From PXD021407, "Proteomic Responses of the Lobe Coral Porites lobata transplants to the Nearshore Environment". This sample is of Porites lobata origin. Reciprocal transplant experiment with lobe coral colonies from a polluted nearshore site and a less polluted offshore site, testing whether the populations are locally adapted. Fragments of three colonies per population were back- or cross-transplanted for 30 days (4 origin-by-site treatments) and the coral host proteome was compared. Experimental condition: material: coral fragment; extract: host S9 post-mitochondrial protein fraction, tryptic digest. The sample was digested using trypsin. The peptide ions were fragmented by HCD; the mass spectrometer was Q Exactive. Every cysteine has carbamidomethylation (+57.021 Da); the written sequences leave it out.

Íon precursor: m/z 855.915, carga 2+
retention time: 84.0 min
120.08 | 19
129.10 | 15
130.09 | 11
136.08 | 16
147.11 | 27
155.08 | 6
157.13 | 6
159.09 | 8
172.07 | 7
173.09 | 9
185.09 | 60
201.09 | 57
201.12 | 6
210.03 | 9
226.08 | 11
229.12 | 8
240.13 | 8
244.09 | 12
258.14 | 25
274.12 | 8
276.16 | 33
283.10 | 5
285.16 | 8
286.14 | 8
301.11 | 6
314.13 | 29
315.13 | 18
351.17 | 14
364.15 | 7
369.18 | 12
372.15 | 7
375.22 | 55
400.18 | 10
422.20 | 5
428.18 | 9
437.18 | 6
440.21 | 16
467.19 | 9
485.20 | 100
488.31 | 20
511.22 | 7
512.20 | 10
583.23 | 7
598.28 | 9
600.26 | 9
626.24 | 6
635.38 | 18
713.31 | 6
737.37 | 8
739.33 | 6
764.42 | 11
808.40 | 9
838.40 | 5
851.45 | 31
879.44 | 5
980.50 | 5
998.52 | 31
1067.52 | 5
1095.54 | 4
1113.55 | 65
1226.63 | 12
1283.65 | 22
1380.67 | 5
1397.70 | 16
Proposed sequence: (+42.01)-AAENGLDFSEFIVEK (confidence 0.99)
PTMs: acetylation on the N-terminus; Theoretical neutral mass: 1709.8148 Da; Matched intensity: 82%; Bond coverage: 13 of 14
Fragment assignments: 147.11 -> y1, 276.16 -> y2, 375.22 -> y3, 488.31 -> y4, 635.38 -> y5, 764.42 -> y6, 851.45 -> y7, 998.52 -> y8, 1113.55 -> y9, 1226.63 -> y10, 1283.65 -> y11, 1397.70 -> y12, 185.09 -> b2, 314.13 -> b3, 428.18 -> b4, 485.20 -> b5, 598.28 -> b6, 713.31 -> b7, 129.10 -> y1-H2O, 130.09 -> y1-NH3, 258.14 -> y2-H2O, 1095.54 -> y9-H2O, 1380.67 -> y12-NH3, 467.19 -> b5-H2O, 286.14 -> a3, 400.18 -> a4, 172.07 -> internal NG, 173.09 -> internal AE-CO, 201.09 -> internal AE, 201.12 -> internal LD-CO, 226.08 -> internal EN-H2O, 229.12 -> internal LD, 244.09 -> internal EN, 283.10 -> internal ENG-H2O, 285.16 -> internal NGL, 301.11 -> internal ENG, 315.13 -> internal AEN, 364.15 -> internal FSE, 372.15 -> internal AENG, 511.22 -> internal FSEF, 120.08 -> Imm-F